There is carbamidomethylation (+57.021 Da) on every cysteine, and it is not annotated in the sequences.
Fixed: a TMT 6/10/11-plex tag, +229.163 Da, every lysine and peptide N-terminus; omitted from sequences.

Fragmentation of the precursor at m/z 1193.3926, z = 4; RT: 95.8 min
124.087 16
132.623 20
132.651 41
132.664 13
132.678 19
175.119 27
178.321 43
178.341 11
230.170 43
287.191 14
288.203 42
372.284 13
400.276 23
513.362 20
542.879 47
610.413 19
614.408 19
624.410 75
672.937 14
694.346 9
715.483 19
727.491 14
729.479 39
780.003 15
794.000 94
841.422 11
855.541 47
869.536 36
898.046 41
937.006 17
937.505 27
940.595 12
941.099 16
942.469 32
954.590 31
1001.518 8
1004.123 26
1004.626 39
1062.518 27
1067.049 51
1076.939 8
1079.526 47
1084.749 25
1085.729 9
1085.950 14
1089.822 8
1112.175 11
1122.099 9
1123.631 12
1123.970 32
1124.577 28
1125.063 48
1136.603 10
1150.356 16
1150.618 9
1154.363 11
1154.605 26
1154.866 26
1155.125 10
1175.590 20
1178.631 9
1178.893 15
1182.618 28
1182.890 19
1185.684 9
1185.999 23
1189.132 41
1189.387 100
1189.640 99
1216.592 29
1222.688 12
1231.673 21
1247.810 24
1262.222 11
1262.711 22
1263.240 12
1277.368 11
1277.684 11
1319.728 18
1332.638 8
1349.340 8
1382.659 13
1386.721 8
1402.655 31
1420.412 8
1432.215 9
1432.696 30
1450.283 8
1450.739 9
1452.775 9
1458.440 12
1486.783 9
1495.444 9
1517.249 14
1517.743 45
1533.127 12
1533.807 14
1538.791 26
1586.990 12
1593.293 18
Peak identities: 175.119 [y1 +R] | 288.203 [y2 +L] | 694.346 [y5 +YNE] | 841.422 [y6 +F] | 942.469 [y7 +T] | 1079.526 [y8 +H] | 1216.592 [y9 +H] | 1402.655 [y10 +W] | 937.006 [y12++ +KI] | 1067.049 [y14++ +ME] | 1382.659 [y19++] | 287.191 [b1 +G] | 400.276 [b2 +I] | 513.362 [b3 +L] | 614.408 [b4 +T] | 727.491 [b5 +L] | 1084.749 [b6 +K] | 542.879 [b6++] | 1247.810 [b7 +Y] | 624.410 [b7++] | 672.937 [b8++ +P] | 729.479 [b9++ +I] | 1586.990 [b10 +E] | 794.000 [b10++] | 1004.123 [b14++] | 1262.222 [b18++] | 1319.728 [b19++ +D] | 1123.631 [b23+++] | 372.284 [a2] | 1189.132 [parent-NH3++++] | 230.170 [cleaved tag] | 937.505 [y12++ iso1] | 1004.626 [b14++ iso1] | 1123.970 [b23+++ iso1] | 1189.387 [parent-NH3++++ iso1] | 1189.640 [parent-NH3++++ iso2]
Top hit: GILTLKYPIEHGIITNWDDMEKIWHHTFYNELR [very high, 99%]
Mods: only the fixed ones
Chemical formula: C214[13C]12H340N51[15N]3O57S
Precursor mass error: +0.3 ppm
Cleavages seen: 22 of 32
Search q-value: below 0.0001
Observed mass: 4769.541 Da

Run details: The sample under study is from Homo sapiens. Experimental condition: material: cultured cells. Digest: trypsin. Spectra were acquired by HCD fragmentation; the instrument was Orbitrap Fusion Lumos.